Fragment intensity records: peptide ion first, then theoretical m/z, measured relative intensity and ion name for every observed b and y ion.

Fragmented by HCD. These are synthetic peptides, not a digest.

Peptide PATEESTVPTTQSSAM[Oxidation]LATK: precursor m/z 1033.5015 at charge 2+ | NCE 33
147.113 3 y1
169.097 22 b2
248.160 7 y2
270.145 28 b3
319.198 7 y3
399.187 39 b4
432.282 8 y4
528.230 50 b5
579.317 10 y5
615.262 17 b6
650.354 6 y6
716.310 14 b7
737.386 6 y7
815.378 8 b8
824.418 11 y8
952.477 4 y9
1053.525 6 y10
1154.572 4 y11
1251.625 100 y12
1350.693 8 y13
1451.741 5 y14
1538.773 8 y15

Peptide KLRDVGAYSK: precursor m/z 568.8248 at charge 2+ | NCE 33
147.113 71 y1
234.145 100 y2
370.724 20 b7^2
397.208 28 y3
398.287 7 b3
452.256 22 b8^2
468.245 5 y4
495.772 16 b9^2
504.777 10 y9^2
513.314 23 b4
525.267 8 y5
612.383 8 b5
624.335 11 y6
669.404 11 b6
740.441 85 b7
895.463 6 y8
903.505 90 b8
990.537 39 b9
1008.547 31 y9

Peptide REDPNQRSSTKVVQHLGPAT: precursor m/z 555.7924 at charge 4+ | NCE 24
120.066 35 y1
288.155 12 y3
345.177 6 y4
401.178 68 b3
411.727 1 y8^2
433.885 1 b11^3
458.261 4 y5
466.908 9 b12^3
499.930 5 b13^3
542.617 2 b14^3
586.276 9 b10^2
588.303 23 b15^3
595.320 4 y6
607.331 97 y17^3
625.998 34 b16^3
645.005 91 b17^3
645.673 41 y18^3
650.324 15 b11^2
677.356 4 b18^3
699.858 3 b12^2
701.035 100 b19^3
723.378 4 y7
749.392 3 b13^2
822.447 7 y8
921.515 2 y9

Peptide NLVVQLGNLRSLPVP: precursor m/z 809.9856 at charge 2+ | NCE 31
116.071 27 y1
228.134 70 b2
312.192 20 y3
327.203 100 b3
895.536 18 y8
952.557 74 y9
1065.641 27 y10
1193.700 40 y11
1194.695 20 b11
1292.769 79 y12
1307.779 43 b12

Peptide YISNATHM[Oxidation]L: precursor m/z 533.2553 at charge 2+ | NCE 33
132.102 12 y1
277.155 24 b2
279.137 10 y2
364.187 5 b3
416.196 38 y3
517.244 15 y4
588.281 18 y5
702.324 12 y6
789.356 100 y7
902.440 13 y8

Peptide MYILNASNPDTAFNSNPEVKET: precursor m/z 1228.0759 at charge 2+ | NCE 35
120.066 1 y1
249.108 1 y2
295.111 100 b2
377.203 23 y3
408.195 34 b3
476.271 8 y4
521.279 3 b4
605.314 1 y5
618.299 5 y11^2
702.367 23 y6
706.359 5 b6
793.391 1 b7
816.410 3 y7
903.442 3 y8
1017.485 3 y9
1164.553 3 y10
1235.590 1 y11
1336.638 2 y12
1548.718 4 y14
1749.793 1 y16

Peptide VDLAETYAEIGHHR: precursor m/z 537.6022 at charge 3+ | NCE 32
175.119 64 y1
215.103 70 b2
225.122 10 y3^2
310.175 13 y5^2
312.178 46 y2
328.187 22 b3
374.696 9 y6^2
410.215 18 y7^2
449.237 19 y3
491.746 23 y8^2
506.258 64 y4
542.270 69 y9^2
606.791 59 y10^2
619.342 41 y5
642.310 100 y11^2
698.852 80 y12^2
748.385 61 y6
756.365 58 y13^2
819.422 48 y7
982.485 28 y8
1083.533 24 y9
1212.576 9 y10

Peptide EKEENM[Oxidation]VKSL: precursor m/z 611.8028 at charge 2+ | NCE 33
132.102 23 y1
219.134 100 y2
258.145 18 b2
347.229 96 y3
387.187 38 b3
389.158 4 b6^2
446.297 25 y4
502.740 7 b8^2
516.230 10 b4
546.255 37 b9^2
547.282 32 y9^2
593.333 14 y5
630.273 8 b5
707.376 27 y6
836.418 36 y7
876.377 44 b7
965.461 83 y8
1004.472 17 b8
1091.504 5 b9

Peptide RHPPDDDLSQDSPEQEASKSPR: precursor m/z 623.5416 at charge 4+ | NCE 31
175.119 2 y1
272.172 7 y2
287.669 3 y5^2
294.167 47 b2
302.154 10 b5^2
323.188 5 y6^2
359.204 14 y3
359.667 12 b6^2
376.860 3 y10^3
391.220 3 b3
417.180 100 b7^2
451.738 6 y8^2
473.723 25 b8^2
486.899 2 y13^3
487.299 5 y4
515.909 2 y14^3
516.259 6 y9^2
517.239 16 b9^2
564.786 52 y10^2
574.331 13 y5
581.268 5 b10^2
603.300 5 b5
608.302 43 y11^2
638.781 16 b11^2
645.368 19 y6
665.815 54 y12^2
682.297 10 b12^2
700.982 3 y19^3
718.327 6 b6
729.845 19 y13^2
733.333 12 y20^3
773.361 52 y14^2
795.345 6 b14^2
829.903 6 y15^2
833.354 43 b7
887.416 2 y16^2
902.469 11 y8
923.896 3 b16^2
946.438 15 b8
1002.443 3 y18^2
1031.512 4 y9
1033.470 4 b9
1050.969 2 y19^2
1128.564 16 y10
1215.596 3 y11
1330.623 2 y12

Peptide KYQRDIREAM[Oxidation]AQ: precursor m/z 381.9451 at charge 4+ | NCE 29
147.076 15 y1
346.180 8 b5^2
363.865 9 b8^3
387.544 60 b9^3
436.556 100 b10^3
460.235 28 b11^3
545.294 8 b8^2
580.812 29 b9^2
654.330 62 b10^2
689.848 7 b11^2
691.352 5 b5

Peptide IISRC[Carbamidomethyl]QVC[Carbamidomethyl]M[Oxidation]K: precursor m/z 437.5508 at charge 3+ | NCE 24
147.113 2 y1
227.175 6 b2
294.148 1 y2
454.179 3 y3
499.222 1 y7^2
542.738 100 y8^2
553.247 1 y4
599.280 48 y9^2
758.398 1 b6
841.336 1 y6

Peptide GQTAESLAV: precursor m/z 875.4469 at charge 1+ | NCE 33
186.087 100 b2
189.123 26 y2
287.135 81 b3
358.172 38 b4
487.215 26 b5
574.247 20 b6
687.331 16 b7
758.368 8 b8